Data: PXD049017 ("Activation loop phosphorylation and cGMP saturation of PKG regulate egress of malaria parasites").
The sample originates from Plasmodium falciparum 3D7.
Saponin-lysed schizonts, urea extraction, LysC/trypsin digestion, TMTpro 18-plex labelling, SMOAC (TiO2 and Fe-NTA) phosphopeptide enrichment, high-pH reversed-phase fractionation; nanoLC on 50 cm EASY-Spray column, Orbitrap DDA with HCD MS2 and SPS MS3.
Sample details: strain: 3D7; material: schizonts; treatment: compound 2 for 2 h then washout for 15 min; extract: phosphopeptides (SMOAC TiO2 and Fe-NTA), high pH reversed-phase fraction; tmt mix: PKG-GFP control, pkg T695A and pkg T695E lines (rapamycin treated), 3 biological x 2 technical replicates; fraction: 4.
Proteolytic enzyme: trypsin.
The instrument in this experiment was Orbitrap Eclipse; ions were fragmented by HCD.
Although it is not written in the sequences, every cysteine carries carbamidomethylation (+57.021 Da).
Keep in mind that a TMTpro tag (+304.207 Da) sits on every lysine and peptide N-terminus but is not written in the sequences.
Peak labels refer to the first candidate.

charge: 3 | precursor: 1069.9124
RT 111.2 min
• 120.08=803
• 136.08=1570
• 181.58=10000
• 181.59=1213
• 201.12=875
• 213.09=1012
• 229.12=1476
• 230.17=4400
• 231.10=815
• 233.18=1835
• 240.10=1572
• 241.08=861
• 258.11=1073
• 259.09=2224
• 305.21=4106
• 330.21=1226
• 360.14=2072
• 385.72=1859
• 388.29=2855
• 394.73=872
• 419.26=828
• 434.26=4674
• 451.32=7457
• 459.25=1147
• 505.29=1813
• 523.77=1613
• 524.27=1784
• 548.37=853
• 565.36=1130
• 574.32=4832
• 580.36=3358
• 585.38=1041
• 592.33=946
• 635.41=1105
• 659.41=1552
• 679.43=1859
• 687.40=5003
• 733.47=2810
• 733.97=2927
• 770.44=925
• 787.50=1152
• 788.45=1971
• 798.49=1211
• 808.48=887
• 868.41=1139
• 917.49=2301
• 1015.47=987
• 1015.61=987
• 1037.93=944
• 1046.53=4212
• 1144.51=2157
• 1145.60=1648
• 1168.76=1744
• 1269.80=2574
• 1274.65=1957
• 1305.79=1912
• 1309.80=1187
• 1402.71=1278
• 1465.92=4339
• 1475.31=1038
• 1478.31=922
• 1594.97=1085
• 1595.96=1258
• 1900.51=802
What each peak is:
ion	m/z
y_1 +K	451.32
y_2 +E	580.36
y_3 +V	679.43
y_5 +GK	1168.76
y_6 +T	1269.80
y_6^2	635.41
y_8 +PV	1465.92
y_8^2	733.47
y_9 +E	1594.97
b_1 +E	434.26
b_2 +A	505.29
b_6	1015.47
b_7 +E	1144.51
b_3-H3PO4	574.32
b_4-H3PO4	687.40
b_5-H3PO4	788.45
b_5-H2O	868.41
b_6-H3PO4	917.49
b_7-H3PO4	1046.53
b_8-H3PO4	1145.60
b_9-H3PO4	1274.65
b_10-H3PO4	1402.71
internal VT	201.12
internal TE-H2O	213.09
internal EV	229.12
internal TE	231.10
internal EQ-H2O	240.10
internal EE-H2O	241.08
internal EQ	258.11
internal EE	259.09
internal TEE	360.14
internal PVTGK	787.50
intact tag	305.21
y_8^2 isotope	733.97
y_9 isotope	1595.96
Potential peptides: {"EAS[+79.9663]ITEEVEQIEPVTGKVEK": "65%", "EASIT[+79.9663]EEVEQIEPVTGKVEK": "35%"}
The peaks do not settle the modification site.
Protein: Antigen 332, DBL-like protein (PF3D7_1149000, Q8IHN4) | Protein's organism: Plasmodium falciparum | Measured neutral mass: 3206.715 Da